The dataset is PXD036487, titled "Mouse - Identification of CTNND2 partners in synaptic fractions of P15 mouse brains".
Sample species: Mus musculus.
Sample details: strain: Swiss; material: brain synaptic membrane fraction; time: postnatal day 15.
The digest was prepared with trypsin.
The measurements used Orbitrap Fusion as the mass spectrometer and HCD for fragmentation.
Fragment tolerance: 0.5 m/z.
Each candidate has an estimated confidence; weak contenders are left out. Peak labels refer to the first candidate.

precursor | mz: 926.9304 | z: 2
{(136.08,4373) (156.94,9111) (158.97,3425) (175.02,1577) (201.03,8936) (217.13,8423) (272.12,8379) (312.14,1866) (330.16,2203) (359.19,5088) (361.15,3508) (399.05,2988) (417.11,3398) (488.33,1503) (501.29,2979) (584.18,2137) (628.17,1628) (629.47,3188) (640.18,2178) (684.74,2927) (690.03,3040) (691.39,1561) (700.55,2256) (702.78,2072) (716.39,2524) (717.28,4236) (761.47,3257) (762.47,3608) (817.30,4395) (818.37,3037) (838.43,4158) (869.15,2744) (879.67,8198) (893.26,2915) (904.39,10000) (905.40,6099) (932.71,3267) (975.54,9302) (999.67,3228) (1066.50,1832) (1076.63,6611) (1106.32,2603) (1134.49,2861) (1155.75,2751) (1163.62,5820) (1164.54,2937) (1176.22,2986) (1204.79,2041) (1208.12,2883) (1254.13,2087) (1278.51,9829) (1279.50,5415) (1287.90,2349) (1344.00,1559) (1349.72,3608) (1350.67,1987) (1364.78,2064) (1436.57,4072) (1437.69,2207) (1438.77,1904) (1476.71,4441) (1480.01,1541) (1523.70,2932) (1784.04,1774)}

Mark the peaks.
y9 = 904.39, y13 = 1278.51, y10 = 975.54, y1-H2O = 156.94, b2 = 217.13, y2 = 272.12, y11 = 1076.63, y9 isotope = 905.40, y12 = 1163.62, y13 isotope = 1279.50, y3 = 359.19, b16-H2O = 1476.71, y8 = 817.30, y15 = 1436.57, y16++ = 762.47, y14 = 1349.72, b4 = 417.11, y6 = 629.47, b7 = 690.03, b4-H2O = 399.05, y5 = 501.29, y12 isotope = 1164.54, y16 = 1523.70, y7 = 716.39, y15 isotope = 1437.69, b3 = 330.16, y13++ = 640.18, y14 isotope = 1350.67, b3-H2O = 312.14, y1 = 175.02, y10++ = 488.33

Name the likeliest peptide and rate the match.
SELSSADSTASTSQAASPR [very strong]

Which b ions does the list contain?
b2, b3, b4 and b7.

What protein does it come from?
Adenomatous polyposis coli protein 2 (Apc2, Q9Z1K7), residues 1981 to 1999.

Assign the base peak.
m/z 904.39 is y9: the last 9 residues (STSQAASPR), charge 1+.